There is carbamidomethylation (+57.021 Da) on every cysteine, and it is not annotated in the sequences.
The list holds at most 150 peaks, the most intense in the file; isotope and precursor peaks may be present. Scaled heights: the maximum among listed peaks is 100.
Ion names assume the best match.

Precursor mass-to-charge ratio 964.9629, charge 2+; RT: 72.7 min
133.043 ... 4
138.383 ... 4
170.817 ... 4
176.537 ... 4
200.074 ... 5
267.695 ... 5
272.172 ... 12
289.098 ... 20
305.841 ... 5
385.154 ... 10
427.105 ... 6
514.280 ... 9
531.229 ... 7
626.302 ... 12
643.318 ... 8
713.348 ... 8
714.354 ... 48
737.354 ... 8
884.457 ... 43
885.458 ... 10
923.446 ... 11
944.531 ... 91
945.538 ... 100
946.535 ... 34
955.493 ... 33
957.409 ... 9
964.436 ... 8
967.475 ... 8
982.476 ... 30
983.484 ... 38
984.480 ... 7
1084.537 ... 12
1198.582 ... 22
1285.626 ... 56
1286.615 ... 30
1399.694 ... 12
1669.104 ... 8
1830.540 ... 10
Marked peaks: y2 +PR at 272.17; y4 +NQ at 514.28; y5 +E at 643.32; y6 +A at 714.35; y8 +GI at 884.46; y9 +A at 955.49; y10 +E at 1084.54; y11 +N at 1198.58; y12 +S at 1285.63; b4 at 531.23; b3-H2O at 385.15; b5-H2O at 626.30; b8-NH3 at 957.41; internal CQ at 289.10; C(cam) immonium at 133.04; y8 isotope at 885.46
Plausible peptides: {"EICQLSNEAGIAENQPR": "99%"}
Formula: C78H129N25O30S
Calculated monoisotopic mass: 1927.9058 Da
Matched intensity: 42%
Bond coverage: 10 of 16
Source protein: Processing of 1, ribonuclease P/MRP family, (S. cerevisiae) (Pop1, Q8K205)
Taxon: Mus musculus

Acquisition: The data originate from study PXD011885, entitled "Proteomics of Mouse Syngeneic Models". Derived from Mus musculus. Enzyme used for proteolysis: trypsin. MS/MS on Q Exactive, fragmentation by HCD.